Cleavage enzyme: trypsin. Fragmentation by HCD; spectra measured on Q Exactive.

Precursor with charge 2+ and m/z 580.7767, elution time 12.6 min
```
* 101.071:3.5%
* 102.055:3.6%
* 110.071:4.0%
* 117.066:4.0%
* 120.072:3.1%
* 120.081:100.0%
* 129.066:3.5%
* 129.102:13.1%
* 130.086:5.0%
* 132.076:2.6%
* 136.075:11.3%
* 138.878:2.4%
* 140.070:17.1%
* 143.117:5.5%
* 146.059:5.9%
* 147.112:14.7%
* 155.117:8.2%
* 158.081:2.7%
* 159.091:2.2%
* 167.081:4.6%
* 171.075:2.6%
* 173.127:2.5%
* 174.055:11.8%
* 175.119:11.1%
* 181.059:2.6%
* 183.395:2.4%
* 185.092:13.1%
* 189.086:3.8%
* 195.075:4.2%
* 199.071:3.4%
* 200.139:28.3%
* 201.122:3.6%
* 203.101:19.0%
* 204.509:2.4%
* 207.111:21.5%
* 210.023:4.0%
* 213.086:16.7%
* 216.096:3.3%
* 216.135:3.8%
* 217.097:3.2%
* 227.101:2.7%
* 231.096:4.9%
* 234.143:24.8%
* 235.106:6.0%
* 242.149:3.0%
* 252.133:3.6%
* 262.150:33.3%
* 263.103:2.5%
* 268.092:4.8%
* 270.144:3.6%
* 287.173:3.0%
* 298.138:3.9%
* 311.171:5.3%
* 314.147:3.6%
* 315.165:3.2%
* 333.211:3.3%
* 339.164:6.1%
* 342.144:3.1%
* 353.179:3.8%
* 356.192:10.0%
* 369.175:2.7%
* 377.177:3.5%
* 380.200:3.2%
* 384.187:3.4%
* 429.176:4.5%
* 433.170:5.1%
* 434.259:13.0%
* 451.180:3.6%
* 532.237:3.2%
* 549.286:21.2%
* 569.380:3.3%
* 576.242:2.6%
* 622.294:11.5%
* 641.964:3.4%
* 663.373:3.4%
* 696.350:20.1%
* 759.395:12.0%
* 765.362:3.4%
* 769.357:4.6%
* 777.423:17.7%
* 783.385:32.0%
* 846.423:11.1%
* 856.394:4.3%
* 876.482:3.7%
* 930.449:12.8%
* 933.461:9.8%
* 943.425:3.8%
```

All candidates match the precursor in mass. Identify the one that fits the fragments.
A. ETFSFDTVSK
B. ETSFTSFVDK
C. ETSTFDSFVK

ETFSFDTVSK, labeled A.

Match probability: 99%
Ions assigned: {"147.11": "y1", "234.14": "y2", "333.21": "y3", "434.26": "y4", "549.29": "y5", "696.35": "y6", "783.39": "y7", "930.45": "y8", "231.10": "b2", "129.10": "y1-H2O", "130.09": "y1-NH3", "216.14": "y2-H2O", "765.36": "y7-H2O", "213.09": "b2-H2O", "102.06": "a1", "203.10": "a2", "173.13": "internal TV-CO", "201.12": "internal TV", "207.11": "internal FS-CO", "217.10": "internal FS-H2O", "235.11": "internal FS", "263.10": "internal FD", "451.18": "internal SFDT", "120.08": "F immonium"}